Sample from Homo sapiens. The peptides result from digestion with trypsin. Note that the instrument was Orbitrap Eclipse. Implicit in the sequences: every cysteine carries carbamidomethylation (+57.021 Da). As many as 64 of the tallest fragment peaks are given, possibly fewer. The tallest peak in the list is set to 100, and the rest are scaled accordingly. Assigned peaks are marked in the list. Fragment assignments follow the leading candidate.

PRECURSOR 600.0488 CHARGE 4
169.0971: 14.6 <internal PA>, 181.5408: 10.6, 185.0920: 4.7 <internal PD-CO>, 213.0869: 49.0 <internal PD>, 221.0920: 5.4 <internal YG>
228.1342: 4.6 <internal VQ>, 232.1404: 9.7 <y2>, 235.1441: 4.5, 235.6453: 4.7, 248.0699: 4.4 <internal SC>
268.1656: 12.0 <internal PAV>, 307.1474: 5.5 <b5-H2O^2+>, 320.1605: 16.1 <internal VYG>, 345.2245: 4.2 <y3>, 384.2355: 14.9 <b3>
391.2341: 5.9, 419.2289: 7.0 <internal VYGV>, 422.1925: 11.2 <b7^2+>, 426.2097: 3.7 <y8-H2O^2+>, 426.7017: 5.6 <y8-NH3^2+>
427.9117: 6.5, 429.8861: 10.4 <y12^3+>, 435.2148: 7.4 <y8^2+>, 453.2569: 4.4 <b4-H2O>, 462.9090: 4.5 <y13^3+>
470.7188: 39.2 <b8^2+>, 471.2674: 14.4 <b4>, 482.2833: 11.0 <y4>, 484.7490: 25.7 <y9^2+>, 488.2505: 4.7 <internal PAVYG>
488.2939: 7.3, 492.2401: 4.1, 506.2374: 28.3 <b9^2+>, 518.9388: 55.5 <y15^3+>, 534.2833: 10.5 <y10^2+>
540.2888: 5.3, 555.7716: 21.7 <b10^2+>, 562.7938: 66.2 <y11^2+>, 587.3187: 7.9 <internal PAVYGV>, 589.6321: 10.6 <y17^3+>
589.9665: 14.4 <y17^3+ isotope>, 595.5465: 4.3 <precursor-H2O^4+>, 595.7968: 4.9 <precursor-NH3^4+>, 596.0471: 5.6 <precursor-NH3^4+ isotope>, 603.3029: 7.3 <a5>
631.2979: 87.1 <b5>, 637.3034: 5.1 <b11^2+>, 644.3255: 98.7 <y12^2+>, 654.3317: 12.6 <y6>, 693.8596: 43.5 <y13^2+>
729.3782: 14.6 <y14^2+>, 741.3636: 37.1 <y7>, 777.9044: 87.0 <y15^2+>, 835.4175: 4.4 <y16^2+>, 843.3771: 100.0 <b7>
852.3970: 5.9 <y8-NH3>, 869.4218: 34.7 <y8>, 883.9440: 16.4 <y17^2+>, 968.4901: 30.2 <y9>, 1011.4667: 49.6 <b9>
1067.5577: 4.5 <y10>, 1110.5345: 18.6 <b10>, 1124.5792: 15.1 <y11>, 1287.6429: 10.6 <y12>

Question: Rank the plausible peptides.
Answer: RVQSCPDPAVYGVVQSGDHIGR
Est. probability: 99%

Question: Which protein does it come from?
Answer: (E3-independent) E2 ubiquitin-conjugating enzyme (UBE2O, Q9C0C9), residues 594 to 615.

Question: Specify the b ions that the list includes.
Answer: b3, b4, b5, b7, b8, b9, b10 and b11.

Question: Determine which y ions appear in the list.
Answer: y2, y3, y4, y6, y7, y8, y9, y10, y11, y12, y13, y14, y15, y16 and y17.

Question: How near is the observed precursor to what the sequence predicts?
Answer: The calculated m/z comes out at 600.0487, for an error of +0.2 ppm.